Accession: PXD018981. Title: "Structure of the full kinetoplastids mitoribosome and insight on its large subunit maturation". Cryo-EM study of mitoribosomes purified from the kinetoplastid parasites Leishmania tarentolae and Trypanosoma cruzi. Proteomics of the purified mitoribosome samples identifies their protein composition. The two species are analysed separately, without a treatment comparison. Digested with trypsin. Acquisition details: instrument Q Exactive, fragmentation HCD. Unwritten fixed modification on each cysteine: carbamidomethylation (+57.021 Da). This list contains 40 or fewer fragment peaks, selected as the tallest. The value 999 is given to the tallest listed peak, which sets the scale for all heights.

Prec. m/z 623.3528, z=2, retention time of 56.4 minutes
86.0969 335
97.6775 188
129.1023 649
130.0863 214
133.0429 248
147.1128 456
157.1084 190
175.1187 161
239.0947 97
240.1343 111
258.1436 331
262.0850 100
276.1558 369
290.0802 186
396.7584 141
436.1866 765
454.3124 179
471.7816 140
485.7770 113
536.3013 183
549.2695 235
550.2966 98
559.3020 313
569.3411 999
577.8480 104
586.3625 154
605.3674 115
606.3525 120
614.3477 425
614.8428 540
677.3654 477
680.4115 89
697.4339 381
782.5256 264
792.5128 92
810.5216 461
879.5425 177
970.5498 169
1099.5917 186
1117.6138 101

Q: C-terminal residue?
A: That is lysine (K).

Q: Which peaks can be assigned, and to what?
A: 86.0969 imm(L/I), 129.1023 y1-18, 130.0863 y1-17, 133.0429 imm(C(cam)), 147.1128 y1, 258.1436 y2-18, 262.0850 int. CE-28, 276.1558 y2, 290.0802 int. CE, 396.7584 b7-18(2+), 436.1866 y3, 454.3124 b4, 485.7770 b8(2+), 536.3013 y9-18(2+), 549.2695 y4, 550.2966 b9(2+), 569.3411 b5, 614.3477 p-18(2+), 614.8428 p-17(2+), 677.3654 y5, 680.4115 b6-17, 697.4339 b6, 782.5256 a7, 792.5128 b7-18, 810.5216 b7, 970.5498 b8, 1099.5917 b9

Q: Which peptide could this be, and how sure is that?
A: RLALDKLCEK (confidence 99%)